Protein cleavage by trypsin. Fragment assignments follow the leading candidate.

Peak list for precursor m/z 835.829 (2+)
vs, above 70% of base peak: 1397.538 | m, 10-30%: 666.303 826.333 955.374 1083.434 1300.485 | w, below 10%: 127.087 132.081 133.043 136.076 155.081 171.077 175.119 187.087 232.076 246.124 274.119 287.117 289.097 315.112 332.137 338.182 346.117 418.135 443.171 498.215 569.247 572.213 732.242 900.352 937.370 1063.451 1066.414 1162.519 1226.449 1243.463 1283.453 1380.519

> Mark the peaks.
175.119 is y1 +R, 338.182 is y2 +Y, 498.215 is y3 +C[+57.0215], 569.247 is y4 +A, 666.303 is y5 +P, 826.333 is y6 +C[+57.0215], 955.374 is y7 +E, 1083.434 is y8 +Q, 1243.463 is y9 +C[+57.0215], 1300.485 is y10 +G, 1397.538 is y11 +P, 274.119 is b2 +SW, 937.370 is y7-H2O, 1066.414 is y8-NH3, 1283.453 is y10-NH3, 1380.519 is y11-NH3, 246.124 is a2, 127.087 is internal PG-CO, 155.081 is internal PG, 232.076 is internal AC[+57.0215], 289.097 is internal C[+57.0215]Q, 315.112 is internal PGC[+57.0215], 346.117 is internal GC[+57.0215]Q, 418.135 is internal C[+57.0215]QE, 443.171 is internal PGC[+57.0215]Q, 572.213 is internal PGC[+57.0215]QE, 732.242 is internal PGC[+57.0215]QEC[+57.0215], 133.043 is imm. C(cam), 136.076 is imm. Y

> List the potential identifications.
SWPGC[+57.0215]QEC[+57.0215]PAC[+57.0215]YR (confidence 99%)

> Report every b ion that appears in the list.
b2.

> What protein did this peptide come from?
Laminin subunit gamma-1 (LAMC1, P11047), residues 1024 to 1036.